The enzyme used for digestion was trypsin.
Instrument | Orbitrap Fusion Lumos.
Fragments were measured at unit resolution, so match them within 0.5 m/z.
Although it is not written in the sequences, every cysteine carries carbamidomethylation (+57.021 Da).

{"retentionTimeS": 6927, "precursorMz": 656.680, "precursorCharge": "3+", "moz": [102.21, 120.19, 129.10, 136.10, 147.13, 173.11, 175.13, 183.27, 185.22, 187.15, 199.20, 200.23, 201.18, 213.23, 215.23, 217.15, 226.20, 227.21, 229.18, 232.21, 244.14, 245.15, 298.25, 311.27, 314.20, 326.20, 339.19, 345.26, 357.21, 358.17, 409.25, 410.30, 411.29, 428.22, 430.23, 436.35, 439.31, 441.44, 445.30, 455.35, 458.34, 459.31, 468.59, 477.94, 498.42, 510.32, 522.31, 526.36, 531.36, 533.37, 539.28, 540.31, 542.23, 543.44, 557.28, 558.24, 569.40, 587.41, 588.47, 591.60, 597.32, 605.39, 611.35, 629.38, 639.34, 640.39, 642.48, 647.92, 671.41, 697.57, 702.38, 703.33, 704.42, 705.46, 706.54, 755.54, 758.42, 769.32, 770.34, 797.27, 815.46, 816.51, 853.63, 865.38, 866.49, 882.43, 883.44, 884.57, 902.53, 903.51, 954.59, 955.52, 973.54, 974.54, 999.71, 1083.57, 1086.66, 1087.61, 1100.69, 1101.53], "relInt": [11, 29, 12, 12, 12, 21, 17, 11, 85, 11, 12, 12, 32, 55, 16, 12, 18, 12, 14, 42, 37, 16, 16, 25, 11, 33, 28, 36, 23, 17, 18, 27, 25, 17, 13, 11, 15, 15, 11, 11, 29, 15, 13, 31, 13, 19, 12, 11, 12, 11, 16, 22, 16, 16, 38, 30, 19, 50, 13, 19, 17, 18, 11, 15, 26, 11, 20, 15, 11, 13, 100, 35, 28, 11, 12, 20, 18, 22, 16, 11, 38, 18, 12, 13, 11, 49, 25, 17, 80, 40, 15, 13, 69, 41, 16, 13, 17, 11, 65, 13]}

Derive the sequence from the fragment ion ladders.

Taking the precursor at m/z 656.680 with its charge of 3+, we get a neutral mass of 1967.018 Da.

The y ladder begins at 19.018 (water plus a proton) and is read from the C-terminus:
y1 175.13: +156.11 = R
y2 232.21: +57.08 = G
y3 345.26: +113.05 = L/I
y4 458.34: +113.08 = L/I
y5 587.41: +129.07 = E
y6 702.38: +114.97 = D
y7 815.46: +113.08 = L/I
y8 902.53: +87.07 = S
y9 973.54: +71.01 = A
y10 1086.66: +113.12 = L/I
Delta (MH+ - last y): 881.37 = a gap, left open

b ions in order from the N-terminus, measured from a proton (1.007):
b2 244.14: +243.13 = a gap that fits D + K/Q, or E + N, or G + W, or R + S (order open)
b3 357.21: +113.07 = L/I
b4 428.22: +71.01 = A
b5 557.28: +129.06 = E
b7 769.32: +212.04 = a gap that fits D + P, or L/I + V (order open)
b8 882.43: +113.11 = L/I

The steps fix [243.13 Da]LAE[212.04 Da]LLASLDELLGR, where a mass stands for residues that they leave open. Any L could be I.

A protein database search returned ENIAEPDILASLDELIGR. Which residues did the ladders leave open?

EN weighs 243.086, for the gap of 243.13.
PD weighs 212.080, for the gap of 212.04.
The whole peptide comes to 1967.021 Da, against 1967.018 measured.

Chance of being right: 0.99
Identified fragments: 175.13 is y1+ | 232.21 is y2+ | 345.26 is y3+ | 458.34 is y4+ | 587.41 is y5+ | 702.38 is y6+ | 815.46 is y7+ | 902.53 is y8+ | 973.54 is y9+ | 1086.66 is y10+ | 706.54 is y13++ | 244.14 is b2+ | 357.21 is b3+ | 428.22 is b4+ | 557.28 is b5+ | 769.32 is b7+ | 882.43 is b8+ | 498.42 is b9++ | 569.40 is y5-H2O+ | 339.19 is b3-H2O+ | 539.28 is b5-H2O+ | 865.38 is b8-NH3+ | 588.47 is y5+ isotope | 703.33 is y6+ isotope | 816.51 is y7+ isotope | 883.44 is b8+ isotope | 903.51 is y8+ isotope | 974.54 is y9+ isotope | 1087.61 is y10+ isotope